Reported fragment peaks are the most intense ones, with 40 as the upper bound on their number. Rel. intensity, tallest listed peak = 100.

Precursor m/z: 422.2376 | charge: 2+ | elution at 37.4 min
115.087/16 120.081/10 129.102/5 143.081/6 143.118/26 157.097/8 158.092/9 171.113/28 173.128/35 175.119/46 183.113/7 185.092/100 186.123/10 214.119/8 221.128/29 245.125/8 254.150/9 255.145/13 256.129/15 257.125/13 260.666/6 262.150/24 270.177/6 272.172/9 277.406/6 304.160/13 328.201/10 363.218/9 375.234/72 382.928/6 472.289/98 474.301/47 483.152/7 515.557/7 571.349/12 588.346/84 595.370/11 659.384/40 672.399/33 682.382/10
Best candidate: [Acetyl]-AAANVISR (confident)
Mods: acetylation on the N-terminus; Molecular formula: C35H62N12O12; Calculated monoisotopic mass: 842.4610 Da; Mass error: -0.4 ppm; Bond coverage: 6 of 7; Taxon: Homo sapiens; Neutral mass: 842.461 Da; Stretches of unproven order: A1-A2
Peak annotations: {"int. AA-CO": 115.087, "int. AA": 143.081, "a2": 157.097, "y1-NH3": 158.092, "y1": 175.119, "b2": 185.092, "int. NV-CO": 186.123, "int. NV": 214.119, "y2-NH3": 245.125, "b3": 256.129, "int. AAN": 257.125, "y2": 262.150, "y3": 375.234, "y4": 474.301, "y5": 588.346, "y6": 659.384}

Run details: The sample derives from Homo sapiens. Protein digestion was performed with trypsin. The data were collected using HCD fragmentation.